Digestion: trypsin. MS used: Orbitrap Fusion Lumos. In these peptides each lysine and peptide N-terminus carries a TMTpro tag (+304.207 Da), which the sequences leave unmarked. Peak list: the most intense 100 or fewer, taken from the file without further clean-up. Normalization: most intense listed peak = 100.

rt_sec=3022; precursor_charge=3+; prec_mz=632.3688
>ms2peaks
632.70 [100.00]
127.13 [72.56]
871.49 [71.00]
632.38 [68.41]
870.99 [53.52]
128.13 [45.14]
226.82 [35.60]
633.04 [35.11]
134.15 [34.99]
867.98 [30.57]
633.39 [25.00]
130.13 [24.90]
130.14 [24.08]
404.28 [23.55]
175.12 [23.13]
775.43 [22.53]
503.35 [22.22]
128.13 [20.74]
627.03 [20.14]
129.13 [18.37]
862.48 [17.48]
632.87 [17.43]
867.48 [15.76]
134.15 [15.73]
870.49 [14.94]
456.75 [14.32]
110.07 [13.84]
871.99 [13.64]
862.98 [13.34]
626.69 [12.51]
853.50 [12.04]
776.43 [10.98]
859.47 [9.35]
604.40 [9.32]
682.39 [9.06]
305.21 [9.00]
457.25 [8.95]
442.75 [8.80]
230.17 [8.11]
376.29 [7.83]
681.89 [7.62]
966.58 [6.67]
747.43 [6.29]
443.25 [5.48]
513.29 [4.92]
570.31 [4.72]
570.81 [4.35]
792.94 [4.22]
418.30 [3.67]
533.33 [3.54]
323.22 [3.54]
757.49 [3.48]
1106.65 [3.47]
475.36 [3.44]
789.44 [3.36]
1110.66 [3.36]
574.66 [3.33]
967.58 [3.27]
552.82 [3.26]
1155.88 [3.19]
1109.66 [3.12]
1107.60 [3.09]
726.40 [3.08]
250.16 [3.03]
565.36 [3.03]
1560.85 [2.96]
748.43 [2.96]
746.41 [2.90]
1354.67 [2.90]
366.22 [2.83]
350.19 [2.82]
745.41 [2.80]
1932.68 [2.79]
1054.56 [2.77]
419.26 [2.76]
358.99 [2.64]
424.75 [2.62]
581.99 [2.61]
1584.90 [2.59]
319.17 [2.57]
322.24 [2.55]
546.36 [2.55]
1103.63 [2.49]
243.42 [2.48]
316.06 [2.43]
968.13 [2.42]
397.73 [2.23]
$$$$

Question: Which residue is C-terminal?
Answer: That is arginine (R).

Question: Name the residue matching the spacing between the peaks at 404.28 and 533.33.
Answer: Observed 129.05, residue mass 129.04, matched to glutamate (E).

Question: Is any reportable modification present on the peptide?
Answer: No, nothing to report.

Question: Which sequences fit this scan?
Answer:
* VEGGQHLNVNVLRR: almost certain

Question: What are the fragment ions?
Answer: Imm-H (110.07), tag reporter (127.13), tag reporter (128.13), tag reporter (128.13), tag reporter (129.13), tag reporter (130.13), tag reporter (130.14), tag reporter (134.15), tag reporter (134.15), y1 (175.12), intact tag (305.21), a1 (376.29), b1 (404.28), b6^2+ (456.75), b6^2+ 13C (457.25), b7^2+ (513.29), b2 (533.33), b8^2+ (570.31), b8^2+ 13C (570.81), precursor-NH3^3+ (626.69), precursor-NH3^3+ 13C (627.03), y12^2+ (681.89), y12^2+ 13C (682.39), b11^2+ (726.40), y13^2+ (746.41), a5 (747.43), a5 13C (748.43), b5 (775.43), b5 13C (776.43), y7-NH3 (853.50), y8-NH3 (966.58), y8-NH3 13C (967.58)

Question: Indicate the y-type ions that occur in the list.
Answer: y1, y12 and y13.

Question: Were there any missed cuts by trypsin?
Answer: Total missed: 1 (after R13).